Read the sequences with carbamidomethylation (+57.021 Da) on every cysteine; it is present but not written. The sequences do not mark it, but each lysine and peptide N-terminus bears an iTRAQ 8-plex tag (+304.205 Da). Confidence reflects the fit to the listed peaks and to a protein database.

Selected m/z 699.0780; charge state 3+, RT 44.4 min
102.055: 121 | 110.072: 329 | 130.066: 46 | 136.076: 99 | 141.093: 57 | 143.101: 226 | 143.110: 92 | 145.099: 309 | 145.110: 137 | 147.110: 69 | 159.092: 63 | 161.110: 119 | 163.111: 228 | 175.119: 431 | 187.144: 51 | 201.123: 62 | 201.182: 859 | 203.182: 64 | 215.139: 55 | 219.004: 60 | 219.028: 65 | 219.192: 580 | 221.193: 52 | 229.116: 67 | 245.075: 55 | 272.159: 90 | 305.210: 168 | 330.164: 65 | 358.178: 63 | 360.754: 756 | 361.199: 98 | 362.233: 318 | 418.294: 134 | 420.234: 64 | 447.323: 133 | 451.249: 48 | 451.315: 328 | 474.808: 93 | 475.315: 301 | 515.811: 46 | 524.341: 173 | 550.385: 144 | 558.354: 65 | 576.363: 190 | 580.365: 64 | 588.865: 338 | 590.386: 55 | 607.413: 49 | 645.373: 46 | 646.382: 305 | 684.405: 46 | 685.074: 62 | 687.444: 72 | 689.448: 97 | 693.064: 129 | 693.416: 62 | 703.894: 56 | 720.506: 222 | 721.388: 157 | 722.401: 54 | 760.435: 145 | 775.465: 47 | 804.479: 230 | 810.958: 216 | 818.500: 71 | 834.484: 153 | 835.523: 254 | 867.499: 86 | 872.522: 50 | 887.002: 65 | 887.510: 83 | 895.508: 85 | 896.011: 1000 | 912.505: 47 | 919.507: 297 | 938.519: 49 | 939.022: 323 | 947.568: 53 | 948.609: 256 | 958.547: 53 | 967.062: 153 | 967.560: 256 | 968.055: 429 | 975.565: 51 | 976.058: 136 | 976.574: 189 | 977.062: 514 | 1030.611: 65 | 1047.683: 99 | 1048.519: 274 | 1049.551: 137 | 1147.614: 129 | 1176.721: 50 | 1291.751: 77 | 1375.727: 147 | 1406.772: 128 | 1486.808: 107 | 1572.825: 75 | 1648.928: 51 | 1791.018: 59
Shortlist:
- GLTLDDEVIDLKR [secure]
Chemical formula: C78[13C]14H159N23[15N]2O29; Calculated monoisotopic mass: 2094.2146 Da; Error: -1.2 ppm; Bond coverage: 12 of 12; From protein: Neurexin-4 (C7M84_022468, A0A423U6L7); Protein positions: 744-756; Precursor neutral mass: 2094.212 Da; Residues whose order the peaks leave open: none
Assignments:
360.754  y3^2+
175.119  y1
588.865  y7^2+
362.233  b1
646.382  y8^2+
475.315  b2
919.507  b6
948.609  y5
835.523  y4
804.479  b5
720.506  y3
810.958  y11^2+
576.363  b3
524.341  y6^2+
305.210  cleaved tag
1375.727  b10
760.435  y10^2+
447.323  a2
1147.614  b8
693.064  parent-H2O^3+
1406.772  y9
102.055  imm. E
1047.683  y6
689.448  b4
474.808  y5^2+
867.499  y12^2+
1291.751  y8
818.500  y4-NH3
558.354  b3-H2O
330.164  int TLD
703.894  y9^2+
590.386  y2-NH3
1176.721  y7
607.413  y2

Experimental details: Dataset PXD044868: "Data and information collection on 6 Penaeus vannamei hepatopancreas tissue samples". The sample was sourced from Penaeus vannamei. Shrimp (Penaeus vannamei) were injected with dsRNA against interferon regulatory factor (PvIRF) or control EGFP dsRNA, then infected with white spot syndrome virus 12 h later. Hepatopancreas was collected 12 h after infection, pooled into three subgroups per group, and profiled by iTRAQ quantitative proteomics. Recorded for this sample: material: hepatopancreas; treatment: white spot syndrome virus infection; time: 12 h post infection. For digestion, trypsin was used. The spectra were recorded on Q Exactive HF.